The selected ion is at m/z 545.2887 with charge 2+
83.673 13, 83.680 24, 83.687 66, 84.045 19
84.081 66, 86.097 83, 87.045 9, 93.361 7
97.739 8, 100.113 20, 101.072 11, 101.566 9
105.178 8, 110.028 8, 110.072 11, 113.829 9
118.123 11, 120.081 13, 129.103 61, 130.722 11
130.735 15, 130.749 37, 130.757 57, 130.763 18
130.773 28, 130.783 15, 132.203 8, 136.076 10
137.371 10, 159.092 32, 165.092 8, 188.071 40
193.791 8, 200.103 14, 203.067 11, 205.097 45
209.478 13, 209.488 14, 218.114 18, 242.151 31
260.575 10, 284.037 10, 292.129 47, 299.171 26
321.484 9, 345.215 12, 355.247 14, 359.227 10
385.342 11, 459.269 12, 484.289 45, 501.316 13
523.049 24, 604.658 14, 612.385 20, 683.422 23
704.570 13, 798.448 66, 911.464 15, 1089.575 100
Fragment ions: {"205.097": "y1", "292.129": "y2", "355.247": "b3", "484.289": "b4", "612.385": "b5", "683.422": "b6", "798.448": "b7", "1089.575": "parent", "84.045": "Imm-E-H2O", "84.081": "Imm-K-NH3", "159.092": "Imm-W"}
Peptide call: RVVEKADSW
How sure: 0.99
Modified residues: none
Chemical formula: C48H76N14O15
Explained intensity: 34%
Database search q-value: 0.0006
Protein match: Cell cycle and apoptosis regulator protein 2 (CCAR2, Q8N163)
Measured neutral mass: 1088.563 Da
Order taken from the database: R1-V3

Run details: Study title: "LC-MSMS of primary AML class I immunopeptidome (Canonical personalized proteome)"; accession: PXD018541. The biological material was derived from Homo sapiens. Recorded for this sample: material: leukemic blasts; clinical group: acute myeloid leukemia; extract: MHC class I peptides. Digestion: none; peptides measured without protease treatment. Measurements were performed with Q Exactive HF as the instrument.